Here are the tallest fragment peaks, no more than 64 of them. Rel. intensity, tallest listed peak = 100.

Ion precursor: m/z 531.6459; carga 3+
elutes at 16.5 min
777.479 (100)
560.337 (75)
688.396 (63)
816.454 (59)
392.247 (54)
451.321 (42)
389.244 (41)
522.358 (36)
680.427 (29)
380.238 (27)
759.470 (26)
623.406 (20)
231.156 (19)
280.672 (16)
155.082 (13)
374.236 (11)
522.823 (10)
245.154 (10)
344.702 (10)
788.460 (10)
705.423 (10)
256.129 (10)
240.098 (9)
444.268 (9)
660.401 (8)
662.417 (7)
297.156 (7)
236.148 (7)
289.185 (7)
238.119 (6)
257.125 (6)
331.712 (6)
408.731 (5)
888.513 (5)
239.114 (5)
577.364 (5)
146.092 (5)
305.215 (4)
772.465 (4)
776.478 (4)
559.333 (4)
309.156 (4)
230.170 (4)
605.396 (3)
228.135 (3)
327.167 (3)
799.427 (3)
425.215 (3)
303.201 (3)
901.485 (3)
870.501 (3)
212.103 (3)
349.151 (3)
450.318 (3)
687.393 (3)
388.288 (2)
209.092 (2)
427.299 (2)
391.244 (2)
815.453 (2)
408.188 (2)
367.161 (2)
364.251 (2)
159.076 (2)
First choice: [TMTpro]-SPAQQPGTAK[TMTpro], 0.99
Elemental formula: C57[13C]14H119N15[15N]4O21
Theoretical neutral mass: 1591.9179 Da
Explained intensity: 79%
Backbone bonds with an ion: 8 of 9
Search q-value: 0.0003
From protein: Protein piccolo (Pclo, Q9QYX7)
Residues: 345-354
Species: Mus musculus
Order not fixed by the main ion series: P2-A3
Labelled peaks: 451.321 y1 +K[TMTpro]; 522.358 y2 +A; 623.406 y3 +T; 680.427 y4 +G; 777.479 y5 +P; 389.244 y5²⁺; 392.247 b1 +[TMTpro]-S; 560.337 b3 +PA; 688.396 b4 +Q; 816.454 b5 +Q; 605.396 y3-H2O; 303.201 y3-H2O²⁺; 662.417 y4-H2O; 331.712 y4-H2O²⁺; 759.470 y5-H2O; 380.238 y5-H2O²⁺; 888.513 y6-NH3; 444.268 y6-H2O²⁺; 799.427 b5-NH3; 364.251 a1; 660.401 a4; 788.460 a5; 155.082 PG internal; 159.076 GT internal; 238.119 PGT-H2O internal; 256.129 PGT internal; 257.125 QQ internal; 297.156 PAQ internal; 327.167 PGTA internal; 425.215 PAQQ internal; 305.215 whole tag

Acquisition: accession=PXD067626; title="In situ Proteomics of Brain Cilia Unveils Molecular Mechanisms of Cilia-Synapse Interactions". The sample was prepared from Mus musculus. Sample details: extract: streptavidin-enriched biotinylated proteins; fraction: fraction 7. The peptides result from digestion with trypsin. Precursor fragmentation: HCD.